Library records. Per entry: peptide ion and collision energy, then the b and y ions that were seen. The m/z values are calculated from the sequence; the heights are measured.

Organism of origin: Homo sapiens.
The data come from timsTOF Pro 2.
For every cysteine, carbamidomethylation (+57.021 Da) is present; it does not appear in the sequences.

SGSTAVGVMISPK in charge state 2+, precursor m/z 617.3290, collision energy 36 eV
244.17; I=47.2 (y2)
331.20; I=87.8 (y3)
404.18; I=23.1 (b5)
444.28; I=23.1 (y4)
503.25; I=31.0 (b6)
575.32; I=17.5 (y5)
674.39; I=14.4 (y6)
731.41; I=100.0 (y7)
790.38; I=23.6 (b9)
830.48; I=29.2 (y8)
901.52; I=16.2 (y9)
1002.57; I=21.0 (y10)
1089.60; I=5.2 (y11)

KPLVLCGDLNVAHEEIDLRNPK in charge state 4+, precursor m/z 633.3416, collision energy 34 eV
339.24; I=80.9 (b3)
358.21; I=50.0 (y3)
438.31; I=47.3 (b4)
514.31; I=43.6 (y4)
551.39; I=47.3 (b5)
557.30; I=67.3 (y9^2+)
625.83; I=65.5 (y10^2+)
627.39; I=56.3 (y5)
661.35; I=100.0 (y11^2+)
710.88; I=63.6 (y12^2+)
711.42; I=36.4 (b6)
742.42; I=59.1 (y6)
767.90; I=84.5 (y13^2+)
768.44; I=22.7 (b7)
773.91; I=60.9 (b14^2+)
824.44; I=52.7 (y14^2+)
855.50; I=8.2 (y7)
883.47; I=50.9 (b8)
910.47; I=54.5 (y16^2+)
984.55; I=20.9 (y8)
990.48; I=8.2 (y17^2+)
996.55; I=19.1 (b9)
1047.03; I=60.0 (y18^2+)
1096.56; I=53.6 (y19^2+)
1113.59; I=56.3 (y9)
1250.65; I=20.9 (y10)
1321.69; I=41.8 (y11)

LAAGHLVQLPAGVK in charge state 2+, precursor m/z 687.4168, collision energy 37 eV
471.29; I=100.0 (y5)
584.38; I=72.1 (y6)
662.40; I=32.6 (b7)
790.46; I=10.5 (b8)
811.50; I=26.7 (y8)
903.54; I=12.8 (b9)
924.59; I=77.9 (y9)

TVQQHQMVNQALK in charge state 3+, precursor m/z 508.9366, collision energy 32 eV
534.78; I=100.0 (y9^2+)
573.34; I=68.4 (y5)
672.40; I=54.4 (y6)
803.44; I=51.9 (y7)
931.50; I=83.5 (y8)
1068.56; I=26.6 (y9)

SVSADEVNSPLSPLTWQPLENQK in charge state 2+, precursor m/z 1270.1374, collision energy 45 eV
389.21; I=100.0 (y3)
518.26; I=97.1 (y4)
688.31; I=64.3 (b7)
728.39; I=54.3 (y6)
802.36; I=65.7 (b8)
856.45; I=71.4 (y7)
889.39; I=55.7 (b9)
1042.53; I=98.6 (y8)
1099.53; I=55.7 (b11)
1143.58; I=12.9 (y9)
1186.56; I=55.7 (b12)
1353.72; I=95.7 (y11)
1440.75; I=14.3 (y12)

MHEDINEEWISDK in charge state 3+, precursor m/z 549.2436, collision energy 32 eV
269.11; I=100.0 (b2)
349.17; I=33.2 (y3)
398.15; I=33.2 (b3)
462.26; I=33.2 (y4)
513.18; I=31.5 (b4)
626.26; I=26.2 (b5)
648.34; I=32.6 (y5)
649.28; I=31.5 (b10^2+)
740.30; I=28.3 (b6)
777.38; I=28.9 (y6)
869.35; I=41.2 (b7)
906.42; I=18.7 (y7)
998.39; I=12.3 (b8)
1020.46; I=15.0 (y8)

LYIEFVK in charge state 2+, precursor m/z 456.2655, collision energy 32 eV
246.18; I=47.9 (y2)
277.15; I=8.5 (b2)
393.25; I=82.0 (y3)
522.29; I=100.0 (y4)
635.38; I=88.9 (y5)
798.44; I=66.7 (y6)

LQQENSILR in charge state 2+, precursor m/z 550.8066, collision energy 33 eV
242.15; I=51.5 (b2)
401.29; I=13.0 (y3)
488.32; I=36.8 (y4)
602.36; I=58.6 (y5)
731.40; I=28.0 (y6)
813.41; I=13.4 (b7)
859.46; I=100.0 (y7)
987.52; I=32.2 (y8)